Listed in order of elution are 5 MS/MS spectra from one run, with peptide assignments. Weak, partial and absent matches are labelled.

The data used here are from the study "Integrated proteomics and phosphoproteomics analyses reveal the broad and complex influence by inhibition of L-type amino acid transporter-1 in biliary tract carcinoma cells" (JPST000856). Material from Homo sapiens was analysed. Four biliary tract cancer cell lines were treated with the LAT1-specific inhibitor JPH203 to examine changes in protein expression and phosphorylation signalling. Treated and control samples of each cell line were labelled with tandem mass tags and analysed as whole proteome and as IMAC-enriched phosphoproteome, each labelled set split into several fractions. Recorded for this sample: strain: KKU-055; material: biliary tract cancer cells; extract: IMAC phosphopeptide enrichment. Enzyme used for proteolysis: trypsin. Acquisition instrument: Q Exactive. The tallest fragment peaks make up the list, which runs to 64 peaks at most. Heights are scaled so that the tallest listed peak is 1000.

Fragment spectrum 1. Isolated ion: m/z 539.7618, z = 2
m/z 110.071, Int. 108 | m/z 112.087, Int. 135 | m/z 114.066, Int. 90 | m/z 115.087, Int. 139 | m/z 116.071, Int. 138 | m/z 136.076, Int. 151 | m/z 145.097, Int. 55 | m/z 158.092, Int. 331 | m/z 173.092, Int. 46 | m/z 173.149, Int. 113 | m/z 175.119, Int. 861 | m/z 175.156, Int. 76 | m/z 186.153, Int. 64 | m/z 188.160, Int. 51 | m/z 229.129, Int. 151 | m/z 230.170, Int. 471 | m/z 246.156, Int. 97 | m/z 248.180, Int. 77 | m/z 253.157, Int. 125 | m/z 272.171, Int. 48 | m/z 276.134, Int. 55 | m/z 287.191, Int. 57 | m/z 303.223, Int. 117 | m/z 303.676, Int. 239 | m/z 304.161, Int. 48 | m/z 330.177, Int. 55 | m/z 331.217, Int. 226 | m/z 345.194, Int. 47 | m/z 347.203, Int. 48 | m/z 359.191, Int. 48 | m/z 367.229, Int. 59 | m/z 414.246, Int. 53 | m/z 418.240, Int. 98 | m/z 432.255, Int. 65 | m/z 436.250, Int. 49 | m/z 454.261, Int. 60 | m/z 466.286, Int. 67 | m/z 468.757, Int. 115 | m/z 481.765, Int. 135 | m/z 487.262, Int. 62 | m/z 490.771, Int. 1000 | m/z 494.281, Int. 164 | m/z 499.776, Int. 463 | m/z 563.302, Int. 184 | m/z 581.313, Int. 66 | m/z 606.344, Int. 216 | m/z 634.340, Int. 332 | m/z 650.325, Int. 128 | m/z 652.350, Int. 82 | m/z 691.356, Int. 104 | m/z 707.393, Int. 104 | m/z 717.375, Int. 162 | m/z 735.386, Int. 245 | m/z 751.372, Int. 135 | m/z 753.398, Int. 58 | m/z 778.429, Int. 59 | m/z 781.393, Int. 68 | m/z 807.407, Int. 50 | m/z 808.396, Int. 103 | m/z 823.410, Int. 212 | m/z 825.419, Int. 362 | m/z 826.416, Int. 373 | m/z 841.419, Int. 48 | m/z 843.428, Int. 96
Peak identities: y1 +R at 175.119 | y2 +A at 246.156 | y3 +T at 347.203 | y4 +A at 418.240 | b1 +(tmt)-T at 331.217 | b2 +Y at 494.281 | y1-NH3 at 158.092 | y2-NH3 at 229.129 | y3-NH3 at 330.177 | y5-H3PO4 at 487.262 | y6-H3PO4 at 650.325 | b3-H3PO4 at 563.302 | b4-H3PO4 at 634.340 | b5-H3PO4 at 735.386 | a1 at 303.223 | a2 at 466.286 | p-H3PO4^2 at 490.771 | int AT-CO at 145.097 | int AT at 173.092 | imm R-NH3 at 112.087 | imm Y at 136.076 | cleaved tag at 230.170
ID: (tmt)-TYS(ph)ATAR (prob. 95%)
Precursor mass error: +2.9 ppm; Protein: Cold shock domain-containing protein C2 (CSDC2, Q9Y534); Location: 56-62

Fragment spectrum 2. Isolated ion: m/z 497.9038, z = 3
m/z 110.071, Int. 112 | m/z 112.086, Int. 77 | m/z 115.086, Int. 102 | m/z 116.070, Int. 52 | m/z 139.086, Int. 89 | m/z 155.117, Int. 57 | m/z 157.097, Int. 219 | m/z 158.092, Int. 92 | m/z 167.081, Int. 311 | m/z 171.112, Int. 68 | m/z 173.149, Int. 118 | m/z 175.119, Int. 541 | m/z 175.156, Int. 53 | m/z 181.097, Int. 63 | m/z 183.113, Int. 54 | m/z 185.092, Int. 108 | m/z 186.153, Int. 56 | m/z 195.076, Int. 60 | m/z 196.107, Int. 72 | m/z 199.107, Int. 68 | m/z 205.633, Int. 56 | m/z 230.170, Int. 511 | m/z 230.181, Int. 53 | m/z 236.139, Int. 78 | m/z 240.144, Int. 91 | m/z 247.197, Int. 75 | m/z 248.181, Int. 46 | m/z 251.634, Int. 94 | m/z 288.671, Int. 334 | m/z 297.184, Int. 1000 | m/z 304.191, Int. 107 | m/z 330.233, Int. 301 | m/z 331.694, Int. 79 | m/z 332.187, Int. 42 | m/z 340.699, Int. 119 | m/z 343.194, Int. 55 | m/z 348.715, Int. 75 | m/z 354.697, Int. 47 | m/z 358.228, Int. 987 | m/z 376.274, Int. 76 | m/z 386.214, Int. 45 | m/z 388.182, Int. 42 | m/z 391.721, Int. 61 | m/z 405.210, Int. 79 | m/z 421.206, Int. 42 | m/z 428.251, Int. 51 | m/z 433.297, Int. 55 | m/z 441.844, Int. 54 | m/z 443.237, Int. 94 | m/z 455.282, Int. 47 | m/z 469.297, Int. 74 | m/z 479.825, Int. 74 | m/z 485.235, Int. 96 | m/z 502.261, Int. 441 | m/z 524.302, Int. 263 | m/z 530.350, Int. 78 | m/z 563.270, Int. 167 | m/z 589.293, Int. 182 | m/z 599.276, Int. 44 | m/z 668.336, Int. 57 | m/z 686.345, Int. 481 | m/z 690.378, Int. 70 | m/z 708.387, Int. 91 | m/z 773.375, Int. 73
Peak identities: y1 +R at 175.119 | y3 +TE at 405.210 | y4 +P at 502.261 | y4^2 at 251.634 | y5 +S at 589.293 | y6 +P at 686.345 | y7 +S at 773.375 | b1 +(tmt)-Q at 358.228 | b2 +P at 455.282 | y1-NH3 at 158.092 | y3-NH3 at 388.182 | y4-NH3 at 485.235 | y6-H2O at 668.336 | b3-H3PO4 at 524.302 | b5-H3PO4 at 708.387 | a1 at 330.233 | int PS-CO at 157.097 | int PS-H2O at 167.081 | int PT-CO at 171.112 | int PT-H2O at 181.097 | int PS at 185.092 | int PT at 199.107 | imm R-NH3 at 112.086 | cleaved tag at 230.170
ID: (tmt)-QPS(ph)PSPSPTER (prob. 80%); (tmt)-QPSPS(ph)PSPTER (prob. 5%)
Same sequence; the site is what is uncertain.
Protein: Protein PML (PML, P29590); Location: 34-44

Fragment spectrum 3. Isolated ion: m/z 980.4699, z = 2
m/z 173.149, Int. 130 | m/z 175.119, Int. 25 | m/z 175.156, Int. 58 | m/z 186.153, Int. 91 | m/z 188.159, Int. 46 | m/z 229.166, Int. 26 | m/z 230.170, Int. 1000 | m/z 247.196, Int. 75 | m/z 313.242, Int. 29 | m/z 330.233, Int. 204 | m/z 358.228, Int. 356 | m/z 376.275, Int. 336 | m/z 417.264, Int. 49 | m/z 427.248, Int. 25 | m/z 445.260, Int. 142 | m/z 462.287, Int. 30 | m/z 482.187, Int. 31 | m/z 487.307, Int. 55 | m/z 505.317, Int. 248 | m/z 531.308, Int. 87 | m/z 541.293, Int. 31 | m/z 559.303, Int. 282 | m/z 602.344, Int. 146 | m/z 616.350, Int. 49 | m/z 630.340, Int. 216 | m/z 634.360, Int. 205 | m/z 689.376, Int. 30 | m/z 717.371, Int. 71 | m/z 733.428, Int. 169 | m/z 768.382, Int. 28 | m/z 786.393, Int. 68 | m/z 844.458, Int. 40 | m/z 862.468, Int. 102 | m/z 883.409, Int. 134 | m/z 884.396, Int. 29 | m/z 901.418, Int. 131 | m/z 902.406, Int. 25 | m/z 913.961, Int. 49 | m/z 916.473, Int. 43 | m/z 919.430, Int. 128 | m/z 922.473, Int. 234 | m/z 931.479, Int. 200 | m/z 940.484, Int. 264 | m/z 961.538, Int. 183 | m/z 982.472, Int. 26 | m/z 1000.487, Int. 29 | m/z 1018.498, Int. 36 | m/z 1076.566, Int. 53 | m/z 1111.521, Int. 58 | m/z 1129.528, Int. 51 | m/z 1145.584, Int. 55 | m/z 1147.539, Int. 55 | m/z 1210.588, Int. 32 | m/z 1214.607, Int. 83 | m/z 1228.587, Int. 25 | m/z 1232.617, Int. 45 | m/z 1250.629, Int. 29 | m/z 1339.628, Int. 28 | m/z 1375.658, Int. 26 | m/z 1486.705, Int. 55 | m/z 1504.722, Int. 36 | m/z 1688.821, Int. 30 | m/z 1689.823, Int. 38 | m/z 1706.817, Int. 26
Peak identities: y1 +K(tmt) at 376.275 | y2 +E at 505.317 | y3 +E at 634.360 | y4 +V at 733.428 | y5 +E at 862.468 | y6 +V at 961.538 | y7 +D at 1076.566 | b1 +(tmt)-Q at 358.228 | b2 +S at 445.260 | b3 +N at 559.303 | b4 +A at 630.340 | b5 +S at 717.371 | y2-H2O at 487.307 | y3-H2O at 616.350 | y5-H2O at 844.458 | y8-H3PO4 at 1145.584 | y9-H3PO4 at 1232.617 | y12-H3PO4 at 1504.722 | b2-H2O at 427.248 | b3-H2O at 541.293 | b6-H3PO4 at 786.393 | b7-H3PO4 at 901.418 | b8-H3PO4 at 1000.487 | b9-H3PO4 at 1129.528 | b10-H3PO4 at 1228.587 | a1 at 330.233 | a2 at 417.264 | a3 at 531.308 | a4 at 602.344 | a5 at 689.376 | p-H3PO4^2 at 931.479 | cleaved tag at 230.170
ID: (tmt)-QSNASS(ph)DVEVEEK(tmt) (prob. 99%)
Precursor mass error: +0.6 ppm; Protein: PC4 and SFRS1-interacting protein (PSIP1, O75475); Location: 101-113

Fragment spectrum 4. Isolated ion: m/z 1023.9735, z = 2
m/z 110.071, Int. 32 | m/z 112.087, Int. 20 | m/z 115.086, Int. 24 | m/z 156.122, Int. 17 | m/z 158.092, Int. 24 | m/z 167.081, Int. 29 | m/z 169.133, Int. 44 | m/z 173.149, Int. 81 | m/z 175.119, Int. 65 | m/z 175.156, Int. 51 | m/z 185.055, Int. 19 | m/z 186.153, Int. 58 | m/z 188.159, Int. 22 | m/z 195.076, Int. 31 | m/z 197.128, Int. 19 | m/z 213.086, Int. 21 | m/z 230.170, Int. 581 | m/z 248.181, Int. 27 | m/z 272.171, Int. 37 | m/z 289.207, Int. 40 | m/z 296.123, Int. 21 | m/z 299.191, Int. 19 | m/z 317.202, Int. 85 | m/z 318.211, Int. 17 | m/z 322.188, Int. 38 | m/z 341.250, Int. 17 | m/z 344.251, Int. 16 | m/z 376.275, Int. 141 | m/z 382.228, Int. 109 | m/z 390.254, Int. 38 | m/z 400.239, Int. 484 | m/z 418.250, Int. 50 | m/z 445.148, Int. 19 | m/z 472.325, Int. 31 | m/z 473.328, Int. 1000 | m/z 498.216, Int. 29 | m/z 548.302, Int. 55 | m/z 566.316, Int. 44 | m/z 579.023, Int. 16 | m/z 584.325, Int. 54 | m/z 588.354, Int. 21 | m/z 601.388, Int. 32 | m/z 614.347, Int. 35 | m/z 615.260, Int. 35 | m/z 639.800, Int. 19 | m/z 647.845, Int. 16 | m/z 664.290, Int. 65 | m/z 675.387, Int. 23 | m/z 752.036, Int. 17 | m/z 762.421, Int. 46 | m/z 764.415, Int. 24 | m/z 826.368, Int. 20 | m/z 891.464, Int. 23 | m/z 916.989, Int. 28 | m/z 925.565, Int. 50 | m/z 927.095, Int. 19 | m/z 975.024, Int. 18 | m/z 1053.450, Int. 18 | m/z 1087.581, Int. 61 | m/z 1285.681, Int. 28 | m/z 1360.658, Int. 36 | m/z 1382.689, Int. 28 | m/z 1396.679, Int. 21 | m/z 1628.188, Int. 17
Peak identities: y1 +K(tmt) at 376.275 | y2 +P at 473.328 | y3 +D at 588.354 | y4 +S at 675.387 | y5 +S at 762.421 | y6 +E at 891.464 | y8 +PV at 1087.581 | y10 +PT at 1285.681 | b1 +(tmt)-S at 317.202 | b2 +T(ph) at 498.216 | b2-H3PO4 at 400.239 | b4-H3PO4 at 664.290 | a1 at 289.207 | int PV-CO at 169.133 | int PV at 197.128 | int DP at 213.086 | int PVESSD at 615.260 | cleaved tag at 230.170
ID: (tmt)-ST(ph)PS(ph)PTPVESSDPK(tmt) (prob. 60%); (tmt)-ST(ph)PSPT(ph)PVESSDPK(tmt) (prob. 30%); (tmt)-STPS(ph)PT(ph)PVESSDPK(tmt) (prob. 5%)
Same sequence; the site is what is uncertain.
Protein: Zinc finger protein 358 (ZNF358, Q9NW07); Location: 484-497

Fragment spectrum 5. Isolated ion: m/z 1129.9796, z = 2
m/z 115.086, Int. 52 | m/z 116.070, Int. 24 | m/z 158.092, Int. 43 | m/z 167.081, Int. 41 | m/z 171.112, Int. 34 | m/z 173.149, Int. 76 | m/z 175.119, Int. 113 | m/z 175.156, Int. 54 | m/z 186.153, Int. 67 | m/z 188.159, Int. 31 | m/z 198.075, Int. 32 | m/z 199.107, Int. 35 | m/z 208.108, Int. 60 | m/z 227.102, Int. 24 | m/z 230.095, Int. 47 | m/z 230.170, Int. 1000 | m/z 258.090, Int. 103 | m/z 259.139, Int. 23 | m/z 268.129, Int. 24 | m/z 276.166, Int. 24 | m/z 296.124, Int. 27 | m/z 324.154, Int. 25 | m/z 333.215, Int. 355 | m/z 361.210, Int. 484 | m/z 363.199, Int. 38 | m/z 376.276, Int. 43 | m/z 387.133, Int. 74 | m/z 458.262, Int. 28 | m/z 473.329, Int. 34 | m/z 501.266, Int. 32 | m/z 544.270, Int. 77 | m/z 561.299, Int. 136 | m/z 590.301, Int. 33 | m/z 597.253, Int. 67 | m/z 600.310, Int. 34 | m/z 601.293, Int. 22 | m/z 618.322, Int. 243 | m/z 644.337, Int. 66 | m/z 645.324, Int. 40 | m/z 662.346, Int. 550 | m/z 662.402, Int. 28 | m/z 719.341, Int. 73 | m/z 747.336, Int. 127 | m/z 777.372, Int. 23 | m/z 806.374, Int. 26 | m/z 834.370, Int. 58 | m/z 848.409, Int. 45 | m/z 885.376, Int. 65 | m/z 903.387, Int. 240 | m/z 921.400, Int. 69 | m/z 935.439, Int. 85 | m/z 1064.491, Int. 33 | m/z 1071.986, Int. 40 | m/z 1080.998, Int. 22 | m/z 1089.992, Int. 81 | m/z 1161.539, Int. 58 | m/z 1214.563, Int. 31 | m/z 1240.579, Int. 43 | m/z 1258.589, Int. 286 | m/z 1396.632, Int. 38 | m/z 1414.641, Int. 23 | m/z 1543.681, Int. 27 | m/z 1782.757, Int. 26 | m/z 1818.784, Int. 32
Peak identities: y1 +R at 175.119 | y2 +T at 276.166 | y3 +S at 363.199 | y5 +PT at 561.299 | y6 +T at 662.346 | y7 +D at 777.372 | y8 +A at 848.409 | y9 +S at 935.439 | y10 +E at 1064.491 | y11 +P at 1161.539 | y12 +P at 1258.589 | b1 +(tmt)-M at 361.210 | b2 +P at 458.262 | b4 +C(cam)E at 747.336 | b5 +S at 834.370 | y1-NH3 at 158.092 | y2-NH3 at 259.139 | y5-NH3 at 544.270 | y6-H2O at 644.337 | y6-NH3 at 645.324 | y12-H2O at 1240.579 | y14-H3PO4 at 1414.641 | y15-H3PO4 at 1543.681 | b6-H3PO4 at 903.387 | a1 at 333.215 | a3 at 590.301 | a4 at 719.341 | a5 at 806.374 | p-H3PO4^2 at 1080.998 | int TP-CO at 171.112 | int TP at 199.107 | int PE at 227.102 | int PC(cam)-CO at 230.095 | int PC(cam) at 258.090 | int PPE at 324.154 | int PC(cam)E at 387.133 | int PPESAD at 597.253 | cleaved tag at 230.170
ID: (tmt)-MPC(cam)ESS(ph)PPESADTPTSTR (prob. 99%)
Precursor mass error: +0.5 ppm; Protein: Proliferation marker protein Ki-67 (MKI67, P46013); Location: 1371-1388